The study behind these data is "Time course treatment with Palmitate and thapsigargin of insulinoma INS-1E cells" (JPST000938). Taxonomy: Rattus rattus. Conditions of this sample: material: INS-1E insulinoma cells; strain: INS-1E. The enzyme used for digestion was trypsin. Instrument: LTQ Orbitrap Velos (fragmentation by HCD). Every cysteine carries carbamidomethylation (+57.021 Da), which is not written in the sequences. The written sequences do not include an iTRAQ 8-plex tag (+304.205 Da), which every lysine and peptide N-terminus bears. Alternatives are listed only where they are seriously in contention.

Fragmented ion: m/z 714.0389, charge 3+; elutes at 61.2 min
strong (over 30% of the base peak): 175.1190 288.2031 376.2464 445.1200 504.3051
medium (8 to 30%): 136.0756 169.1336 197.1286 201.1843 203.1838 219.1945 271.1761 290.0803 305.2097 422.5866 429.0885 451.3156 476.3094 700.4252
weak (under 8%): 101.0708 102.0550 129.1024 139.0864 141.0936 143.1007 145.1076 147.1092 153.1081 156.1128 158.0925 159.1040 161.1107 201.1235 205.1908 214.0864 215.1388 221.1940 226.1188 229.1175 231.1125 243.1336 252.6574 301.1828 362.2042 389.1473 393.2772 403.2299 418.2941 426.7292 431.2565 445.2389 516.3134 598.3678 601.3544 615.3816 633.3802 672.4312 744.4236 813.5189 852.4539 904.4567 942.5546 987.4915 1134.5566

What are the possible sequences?
AQPVIEFM(ox)CEVLDIR
Conf.: 0.99
Other candidates: none

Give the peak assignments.
mz,ion
101.07,imm Q
102.06,imm E
158.09,y1-NH3
169.13,int(PV-CO)
175.12,y1
197.13,int(PV)
201.12,int(EV-CO)
215.14,int(IE-CO)
226.12,int(QP)
229.12,int(EV)
243.13,int(IE)
271.18,y2-NH3
288.20,y2
290.08,int(CE)
305.21,whole tag
376.25,b1
389.15,int(CEV)
403.23,y3
476.31,a2
504.31,b2
516.31,y4
601.35,b3
615.38,y5
672.43,a4
700.43,b4
744.42,y6
813.52,b5
904.46,y7
942.55,b6
987.49,y8-CH4SO
1134.56,y9-CH4SO